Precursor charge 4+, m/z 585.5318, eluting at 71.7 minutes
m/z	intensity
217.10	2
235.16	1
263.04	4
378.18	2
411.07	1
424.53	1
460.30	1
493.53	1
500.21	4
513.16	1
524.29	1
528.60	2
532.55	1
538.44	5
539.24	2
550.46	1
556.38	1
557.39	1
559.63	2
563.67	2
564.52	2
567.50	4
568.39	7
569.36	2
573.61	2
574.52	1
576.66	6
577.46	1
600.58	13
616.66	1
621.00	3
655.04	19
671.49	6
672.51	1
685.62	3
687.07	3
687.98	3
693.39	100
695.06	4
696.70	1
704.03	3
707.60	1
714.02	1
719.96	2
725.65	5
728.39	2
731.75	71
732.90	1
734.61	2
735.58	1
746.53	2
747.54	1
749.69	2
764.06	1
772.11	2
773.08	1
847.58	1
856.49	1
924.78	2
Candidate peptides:
  FDDYWDKENAAHIQNVVFK (secure)
Calculated mass: 2338.1018 Da
Error: -1.6 ppm
Intensity explained: 68%
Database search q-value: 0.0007
Order taken from the database: F1-D2, D6-K7, N9-A10, A11-I13, Q14-K19
Peak assignments: 263.04 b_2; 528.60 y_9^2; 538.44 y_14^3; 600.58 y_15^3; 621.00 y_11^2; 655.04 y_16^3; 685.62 y_12^2; 693.39 y_17^3; 731.75 y_18^3 or b_18^3; 734.61 y_6

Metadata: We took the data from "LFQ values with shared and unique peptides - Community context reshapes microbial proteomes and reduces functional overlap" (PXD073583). Conditions of this sample: medium: YCFA medium. The peptides come from proteins digested with trypsin. These are CID spectra. Fragment masses are of low resolution, good to about 0.5 m/z.